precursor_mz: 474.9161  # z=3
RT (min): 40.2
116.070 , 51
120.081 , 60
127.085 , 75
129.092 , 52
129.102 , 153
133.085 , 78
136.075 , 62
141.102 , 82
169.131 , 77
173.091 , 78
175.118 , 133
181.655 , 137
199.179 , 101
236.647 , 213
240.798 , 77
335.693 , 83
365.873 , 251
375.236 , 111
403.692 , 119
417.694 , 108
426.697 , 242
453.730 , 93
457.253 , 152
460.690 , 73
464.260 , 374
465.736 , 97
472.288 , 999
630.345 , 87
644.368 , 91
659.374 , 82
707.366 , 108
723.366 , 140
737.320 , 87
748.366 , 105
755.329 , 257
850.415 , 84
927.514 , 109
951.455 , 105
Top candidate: SKHETDGPVPLSR
Estimated probability: 0.90
Modifications: none
Molecular formula: C60H99N19O21
Mass error: +0.1 ppm
Share of listed intensity explained: 42%
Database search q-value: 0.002
Measured neutral mass: 1421.726 Da
Peak identities: 175.118 -> y(1), 236.647 -> y(4)^2+, 375.236 -> y(3), 417.694 -> b(8)-18^2+, 426.697 -> b(8)^2+, 472.288 -> y(4), 737.320 -> b(7)-18, 755.329 -> b(7), 951.455 -> b(9)

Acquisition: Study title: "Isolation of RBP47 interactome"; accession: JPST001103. The sample under study is from Arabidopsis thaliana. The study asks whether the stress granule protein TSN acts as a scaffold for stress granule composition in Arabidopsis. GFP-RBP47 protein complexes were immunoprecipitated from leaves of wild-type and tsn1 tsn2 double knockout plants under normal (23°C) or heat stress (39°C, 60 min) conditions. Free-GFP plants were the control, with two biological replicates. Sample details: material: leaf; extract: anti-GFP immunoprecipitate, on-bead tryptic digest. The sample was digested using trypsin. The mass spectrometer used for acquisition was LTQ Orbitrap.